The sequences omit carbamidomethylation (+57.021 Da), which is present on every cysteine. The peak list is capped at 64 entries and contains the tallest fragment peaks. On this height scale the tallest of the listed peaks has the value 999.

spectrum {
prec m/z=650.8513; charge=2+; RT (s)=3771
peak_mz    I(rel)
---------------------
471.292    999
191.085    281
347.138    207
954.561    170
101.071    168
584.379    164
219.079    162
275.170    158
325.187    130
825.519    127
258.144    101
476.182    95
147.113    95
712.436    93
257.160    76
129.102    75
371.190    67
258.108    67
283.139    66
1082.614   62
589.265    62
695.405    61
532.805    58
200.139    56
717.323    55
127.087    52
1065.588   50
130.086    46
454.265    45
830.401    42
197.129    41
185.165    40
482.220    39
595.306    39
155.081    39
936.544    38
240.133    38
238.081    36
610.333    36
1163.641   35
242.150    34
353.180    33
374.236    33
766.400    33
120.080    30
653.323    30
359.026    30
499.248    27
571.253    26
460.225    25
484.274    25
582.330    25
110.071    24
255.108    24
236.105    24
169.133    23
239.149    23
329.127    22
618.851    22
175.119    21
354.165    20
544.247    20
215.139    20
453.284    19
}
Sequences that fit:
  M[Oxidation]AQELQIPVQK (prob. 99%)
Theoretical neutral mass: 1299.6857 Da; Precursor mass error: +1.8 ppm; Cleavages seen: 9 of 10; Species: Bacillus atrophaeus; Measured neutral mass: 1299.688 Da; Residues whose order the peaks leave open: M1-A2
Fragment annotation: Q immonium (101.071) | y1-H2O (129.102) | y1-NH3 (130.086) | y1 (147.113) | b2-CH4SO (155.081) | internal PV-CO (169.133) | a2 (191.085) | internal PV (197.129) | b2 (219.079) | internal LQ (242.150) | y2-H2O (257.160) | internal QE (258.108) | y2-NH3 (258.144) | y2 (275.170) | b3-CH4SO (283.139) | internal PVQ (325.187) | b3-H2O (329.127) | b3 (347.138) | internal QEL-H2O (353.180) | internal QEL (371.190) | y3 (374.236) | y4-H2O (453.284) | y4-NH3 (454.265) | y4 (471.292) | b4 (476.182) | internal ELQI (484.274) | internal QELQ (499.248) | y9-H2O^2 (532.805) | b5-H2O (571.253) | y5 (584.379) | b5 (589.265) | parent-CH4SO^2 (618.851) | b6-CH4SO (653.323) | y6-NH3 (695.405) | y6 (712.436) | b6 (717.323) | y7 (825.519) | b7 (830.401) | y8-H2O (936.544) | y8 (954.561) | y9-NH3 (1065.588) | y9 (1082.614)

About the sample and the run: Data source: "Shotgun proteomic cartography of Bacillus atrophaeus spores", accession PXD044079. The origin of the sample is Bacillus atrophaeus ATCC 9372. The sample: strain: ATCC 9372; material: spores; extract: SDS-PAGE single band, trypsin digest. The sample was digested using trypsin. Instrument | Q Exactive HF.